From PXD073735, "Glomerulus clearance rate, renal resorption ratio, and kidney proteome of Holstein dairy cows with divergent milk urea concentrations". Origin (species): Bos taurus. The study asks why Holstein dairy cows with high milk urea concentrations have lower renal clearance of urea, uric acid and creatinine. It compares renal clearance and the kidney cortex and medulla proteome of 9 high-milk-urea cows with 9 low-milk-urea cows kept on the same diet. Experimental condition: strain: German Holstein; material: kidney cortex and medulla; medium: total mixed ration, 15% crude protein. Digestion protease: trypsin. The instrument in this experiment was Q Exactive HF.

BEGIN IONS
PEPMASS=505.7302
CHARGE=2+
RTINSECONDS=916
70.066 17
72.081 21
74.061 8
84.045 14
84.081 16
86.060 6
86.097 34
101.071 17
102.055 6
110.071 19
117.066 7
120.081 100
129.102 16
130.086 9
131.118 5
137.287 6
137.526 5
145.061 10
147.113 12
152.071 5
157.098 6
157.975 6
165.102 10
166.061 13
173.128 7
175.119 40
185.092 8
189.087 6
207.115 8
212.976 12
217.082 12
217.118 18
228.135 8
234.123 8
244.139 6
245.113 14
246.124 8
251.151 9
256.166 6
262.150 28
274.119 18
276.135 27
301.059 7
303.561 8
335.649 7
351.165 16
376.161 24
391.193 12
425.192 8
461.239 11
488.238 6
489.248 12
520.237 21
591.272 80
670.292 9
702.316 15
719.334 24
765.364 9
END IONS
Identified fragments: 175.12: y1; 262.15: y2; 391.19: y3; 520.24: y4; 591.27: y5; 719.33: y6; 145.06: b2; 244.14: y2-18; 702.32: y6-17; 351.17: y6-18^2; 425.19: y7-17^2; 274.12: b3-18; 117.07: a2; 189.09: int. ES-28; 217.08: int. ES; 276.14: int. FQ; 84.05: imm(E-18); 101.07: imm(Q); 102.06: imm(E); 120.08: imm(F)
Ranking:
1. GSFQAEESR (99%)
Modified residues: none
Calculated monoisotopic mass: 1009.4465 Da
Precursor error: -0.6 ppm
Cleavages seen: 7 of 8
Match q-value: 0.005
Protein: Delta-aminolevulinic acid dehydratase (ALAD, Q58DK5)
Organism: Bos taurus
Precursor neutral mass: 1009.446 Da
Stretches of unproven order: G1-S2